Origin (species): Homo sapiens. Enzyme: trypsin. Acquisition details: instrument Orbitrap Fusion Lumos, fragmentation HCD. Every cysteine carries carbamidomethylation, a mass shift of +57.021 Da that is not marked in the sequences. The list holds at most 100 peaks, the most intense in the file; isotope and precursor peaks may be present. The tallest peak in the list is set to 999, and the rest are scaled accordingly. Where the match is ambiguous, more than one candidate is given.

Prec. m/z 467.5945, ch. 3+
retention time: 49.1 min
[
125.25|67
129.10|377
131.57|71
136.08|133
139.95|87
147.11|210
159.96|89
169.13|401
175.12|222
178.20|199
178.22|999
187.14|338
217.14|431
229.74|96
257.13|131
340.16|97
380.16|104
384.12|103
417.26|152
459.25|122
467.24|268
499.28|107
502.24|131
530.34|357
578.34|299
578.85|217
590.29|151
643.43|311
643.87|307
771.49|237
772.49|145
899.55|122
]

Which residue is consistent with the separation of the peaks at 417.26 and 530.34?
The spacing comes out at 113.08. That corresponds to leucine or isoleucine (L/I), residue mass 113.08.

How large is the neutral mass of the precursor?
M = (m/z − 1.00728) × 3 = 1399.762 Da.

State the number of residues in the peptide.
11 residues.

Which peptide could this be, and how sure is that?
LMEQQGALLK(+114.04)R
Reliability: 99%

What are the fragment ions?
m/z 217.14: a2
m/z 530.34: y3
m/z 643.43: y4
m/z 771.49: y6
m/z 175.12: y1
m/z 417.26: y2
m/z 772.49: y6 M+1
m/z 257.13: int QGA
m/z 502.24: b4
m/z 899.55: y7

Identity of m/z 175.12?
Assignment for m/z 175.12: y1, i.e. the last residue (R), charge 1+.

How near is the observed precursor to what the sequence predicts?
Theory gives m/z 467.5941; the error is then +0.8 ppm.